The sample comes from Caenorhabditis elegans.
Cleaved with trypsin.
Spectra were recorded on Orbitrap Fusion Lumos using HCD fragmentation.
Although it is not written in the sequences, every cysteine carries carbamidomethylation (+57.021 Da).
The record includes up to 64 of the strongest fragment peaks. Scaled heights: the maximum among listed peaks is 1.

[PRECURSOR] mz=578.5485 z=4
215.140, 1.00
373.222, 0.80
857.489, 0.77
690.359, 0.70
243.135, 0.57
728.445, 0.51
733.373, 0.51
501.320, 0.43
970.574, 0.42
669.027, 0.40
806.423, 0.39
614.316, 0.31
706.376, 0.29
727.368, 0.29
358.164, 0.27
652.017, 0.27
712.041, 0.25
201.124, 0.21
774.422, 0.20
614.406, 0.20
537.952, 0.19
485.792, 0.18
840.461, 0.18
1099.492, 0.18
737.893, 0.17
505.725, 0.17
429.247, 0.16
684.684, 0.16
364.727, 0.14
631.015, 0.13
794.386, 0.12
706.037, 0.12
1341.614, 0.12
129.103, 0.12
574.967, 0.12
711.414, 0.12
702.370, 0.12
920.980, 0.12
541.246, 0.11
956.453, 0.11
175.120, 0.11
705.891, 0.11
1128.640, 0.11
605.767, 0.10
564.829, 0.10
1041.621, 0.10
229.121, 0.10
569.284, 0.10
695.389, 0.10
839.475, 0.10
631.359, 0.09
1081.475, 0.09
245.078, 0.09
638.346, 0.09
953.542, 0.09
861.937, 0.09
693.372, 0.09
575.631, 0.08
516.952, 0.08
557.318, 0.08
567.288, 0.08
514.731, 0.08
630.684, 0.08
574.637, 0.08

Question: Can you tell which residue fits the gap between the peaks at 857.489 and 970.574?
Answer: The peaks are 113.085 apart, matching leucine or isoleucine (L/I) with residue mass 113.084.

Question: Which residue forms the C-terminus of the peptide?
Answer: R (arginine).

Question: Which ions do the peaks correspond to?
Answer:
y1	175.120
internal-DL-CO	201.124
a2	215.140
internal-DL	229.121
b2	243.135
internal-ED	245.078
b3	358.164
y6^2	364.727
y3	373.222
y7^2	429.247
y8^2	485.792
y4	501.320
y14^3	537.952
y10^2	564.829
y16^3	614.316
y5	614.406
y11^2	638.346
y17^3	652.017
y18^3	690.359
y12-H2O^2	693.372
y12^2	702.370
y13-CH4SO^2	705.891
y6-NH3	711.414
y6	728.445
y19^3	733.373
y13^2	737.893
y14-CH4SO^2	774.422
y14^2	806.423
y7-H2O	839.475
y7-NH3	840.461
y7	857.489
y15-NH3^2	861.937
y16^2	920.980
y8-NH3	953.542
y8	970.574
y9	1041.621
y10	1128.640
b12	1341.614

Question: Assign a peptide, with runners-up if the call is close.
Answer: IEDLTQHAQM(ox)SAIENLKPTR
Estimated confidence: high

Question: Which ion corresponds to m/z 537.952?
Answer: The identity of the m/z 537.952 peak is y14^3: the last 14 residues (HAQMSAIENLKPTR), charge 3+.

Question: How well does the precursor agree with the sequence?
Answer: Using the theoretical m/z of 578.5482, one obtains an error of +0.5 ppm.

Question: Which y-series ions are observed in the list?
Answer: y1, y3, y4, y5, y6, y7, y8, y9, y10, y11, y12, y13, y14, y16, y17, y18 and y19.

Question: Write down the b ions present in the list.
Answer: b2, b3 and b12.